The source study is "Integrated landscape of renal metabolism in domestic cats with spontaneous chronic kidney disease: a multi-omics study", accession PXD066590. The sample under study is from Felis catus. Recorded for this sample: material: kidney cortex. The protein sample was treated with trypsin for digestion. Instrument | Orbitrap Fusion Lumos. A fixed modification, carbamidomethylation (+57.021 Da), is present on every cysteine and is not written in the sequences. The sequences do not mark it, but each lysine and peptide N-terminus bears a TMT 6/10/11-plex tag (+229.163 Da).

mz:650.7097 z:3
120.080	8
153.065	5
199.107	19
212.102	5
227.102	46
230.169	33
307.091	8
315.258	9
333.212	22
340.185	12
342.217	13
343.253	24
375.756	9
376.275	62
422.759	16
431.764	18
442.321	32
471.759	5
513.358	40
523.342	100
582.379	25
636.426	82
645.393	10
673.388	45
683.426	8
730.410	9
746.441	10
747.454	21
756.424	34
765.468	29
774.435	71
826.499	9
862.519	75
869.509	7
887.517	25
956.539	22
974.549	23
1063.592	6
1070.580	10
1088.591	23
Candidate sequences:
1. IVACTLSNPELFK (very strong)
Calculated mass: 1949.1062 Da | Share of listed intensity explained: 89% | Cleavages seen: 12 of 12 | Protein's organism: Felis catus | Order taken from the database: none
Interpreted peaks: y1 (376.275); y2 (523.342); y3 (636.426); y4 (765.468); y5 (862.519); y5++ (431.764); y7 (1063.592); b1 (343.253); b2 (442.321); b3 (513.358); b4 (673.388); b5 (774.435); b6 (887.517); b7 (974.549); b8 (1088.591); y4-H2O (747.454); y5-H2O++ (422.759); b5-H2O (756.424); b6-H2O (869.509); b7-H2O (956.539); b8-H2O (1070.580); a1 (315.258); a4 (645.393); a5 (746.441); internal-PE-CO (199.107); internal-NP (212.102); internal-PE (227.102); internal-PEL (340.185); imm. F (120.080); intact tag (230.169)